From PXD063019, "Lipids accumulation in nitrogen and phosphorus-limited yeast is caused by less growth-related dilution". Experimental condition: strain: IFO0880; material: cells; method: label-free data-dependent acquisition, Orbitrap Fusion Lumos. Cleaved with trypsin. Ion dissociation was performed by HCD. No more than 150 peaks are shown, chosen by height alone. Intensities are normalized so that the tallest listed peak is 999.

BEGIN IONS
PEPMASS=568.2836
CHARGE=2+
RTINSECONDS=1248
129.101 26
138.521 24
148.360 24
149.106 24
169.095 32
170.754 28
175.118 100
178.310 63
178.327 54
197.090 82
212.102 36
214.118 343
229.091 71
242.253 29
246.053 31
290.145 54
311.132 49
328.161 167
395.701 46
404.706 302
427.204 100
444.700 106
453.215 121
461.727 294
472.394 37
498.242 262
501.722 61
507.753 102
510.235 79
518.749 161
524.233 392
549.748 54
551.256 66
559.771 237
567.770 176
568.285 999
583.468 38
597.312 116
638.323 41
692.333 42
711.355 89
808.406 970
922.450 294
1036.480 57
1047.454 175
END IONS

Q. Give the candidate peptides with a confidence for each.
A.
- VNNPNVAHDR, 99%

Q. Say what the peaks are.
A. 175.118 -> y1 | 197.090 -> b2-NH3 | 212.102 -> int(NP) | 214.118 -> b2 | 229.091 -> int(NN) | 290.145 -> y2 | 311.132 -> b3-NH3 | 328.161 -> b3 | 395.701 -> y7-H2O 2+ | 404.706 -> y7 2+ | 427.204 -> y3 | 453.215 -> y8-NH3 2+ | 461.727 -> y8 2+ | 498.242 -> y4 | 510.235 -> y9-NH3 2+ | 518.749 -> y9 2+ | 559.771 -> precursor-NH3 2+ | 568.285 -> precursor 2+ | 597.312 -> y5 | 638.323 -> b6 | 692.333 -> b7-NH3 | 711.355 -> y6 | 808.406 -> y7 | 922.450 -> y8 | 1036.480 -> y9

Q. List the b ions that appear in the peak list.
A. b2, b3 and b6.